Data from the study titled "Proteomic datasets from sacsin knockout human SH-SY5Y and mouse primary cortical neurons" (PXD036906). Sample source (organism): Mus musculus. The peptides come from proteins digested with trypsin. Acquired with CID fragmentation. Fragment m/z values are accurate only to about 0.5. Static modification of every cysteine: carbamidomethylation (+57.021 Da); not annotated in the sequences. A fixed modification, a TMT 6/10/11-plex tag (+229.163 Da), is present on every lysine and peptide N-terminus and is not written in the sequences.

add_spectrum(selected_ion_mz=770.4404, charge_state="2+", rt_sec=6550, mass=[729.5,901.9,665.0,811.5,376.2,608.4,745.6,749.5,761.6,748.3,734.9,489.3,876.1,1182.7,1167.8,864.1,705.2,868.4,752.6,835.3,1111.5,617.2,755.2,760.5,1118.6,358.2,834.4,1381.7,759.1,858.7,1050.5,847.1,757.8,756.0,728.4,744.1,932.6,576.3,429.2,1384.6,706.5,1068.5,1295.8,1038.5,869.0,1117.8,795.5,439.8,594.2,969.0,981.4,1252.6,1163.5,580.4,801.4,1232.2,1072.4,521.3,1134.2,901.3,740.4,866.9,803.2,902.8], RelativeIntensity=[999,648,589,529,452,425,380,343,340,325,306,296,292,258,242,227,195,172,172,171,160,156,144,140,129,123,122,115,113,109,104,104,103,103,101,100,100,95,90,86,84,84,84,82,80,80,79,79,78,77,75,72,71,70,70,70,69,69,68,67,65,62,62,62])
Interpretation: QAFEYISIALR
ID confidence: highly likely, 90%
Runners-up: none
PTMs: only the fixed ones; Molecular formula: C69[13C]4H115N16[15N]O19; Calculated monoisotopic mass: 1538.8660 Da; Precursor error: +0.2 ppm; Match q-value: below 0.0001; From protein: Spastin (Spast, Q9QYY8); Position in protein: 120-130; Precursor neutral mass: 1538.866 Da
Peak annotations:
* 835.3 = y7
* 1111.5 = y9
* 1182.7 = y10
* 358.2 = b1
* 429.2 = b2
* 576.3 = b3
* 705.2 = b4
* 868.4 = b5
* 981.4 = b6
* 1068.5 = b7
* 1252.6 = b9
* 1050.5 = b7-H2O
* 1163.5 = b8-H2O
* 761.6 = prec-H2O 2+